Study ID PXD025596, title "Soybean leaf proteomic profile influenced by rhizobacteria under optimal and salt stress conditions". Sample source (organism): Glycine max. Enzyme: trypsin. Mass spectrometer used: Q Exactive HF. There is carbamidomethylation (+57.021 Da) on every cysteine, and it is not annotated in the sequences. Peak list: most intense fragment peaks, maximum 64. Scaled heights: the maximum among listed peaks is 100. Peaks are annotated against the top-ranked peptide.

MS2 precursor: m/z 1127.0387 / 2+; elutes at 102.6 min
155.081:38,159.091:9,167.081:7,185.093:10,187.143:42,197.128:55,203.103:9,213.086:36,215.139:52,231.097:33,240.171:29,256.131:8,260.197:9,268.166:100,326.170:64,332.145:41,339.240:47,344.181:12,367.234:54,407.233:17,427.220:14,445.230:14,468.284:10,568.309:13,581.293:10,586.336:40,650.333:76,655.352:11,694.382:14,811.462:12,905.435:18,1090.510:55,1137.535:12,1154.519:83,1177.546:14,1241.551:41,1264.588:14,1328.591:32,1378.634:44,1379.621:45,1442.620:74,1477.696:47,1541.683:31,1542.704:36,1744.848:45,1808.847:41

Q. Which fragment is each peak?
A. 260.197 [y2]; 407.233 [y3]; 650.333 [y5]; 1154.519 [y9]; 1241.551 [y10]; 1328.591 [y11]; 1442.620 [y12]; 1541.683 [y13]; 1808.847 [y16]; 215.139 [b2]; 344.181 [b3]; 445.230 [b4]; 811.462 [b8]; 586.336 [y5-CH4SO]; 1177.546 [y10-CH4SO]; 1264.588 [y11-CH4SO]; 1378.634 [y12-CH4SO]; 1477.696 [y13-CH4SO]; 1744.848 [y16-CH4SO]; 197.128 [b2-H2O]; 326.170 [b3-H2O]; 427.220 [b4-H2O]; 581.293 [b6-H2O]; 694.382 [b7-H2O]; 187.143 [a2]; 155.081 [internal-PG]; 167.081 [internal-SP-H2O]; 185.093 [internal-SP]; 203.103 [internal-TE-CO]; 213.086 [internal-TE-H2O]; 231.097 [internal-TE]; 256.131 [internal-TPG]; 268.166 [internal-PGL]; 332.145 [internal-TET]; 367.234 [internal-PGLV]; 568.309 [internal-PGLVNS]; 159.091 [immonium W]

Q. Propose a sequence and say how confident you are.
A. LTETPGLVNSSPYEDGWM(+15.99)IK
P(correct): 0.99

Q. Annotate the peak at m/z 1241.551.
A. What appears at m/z 1241.551 is y10, namely the last 10 residues (SPYEDGWMIK), charge 1+.

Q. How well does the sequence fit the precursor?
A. Error -1.9 ppm vs. calculated m/z 1127.0408.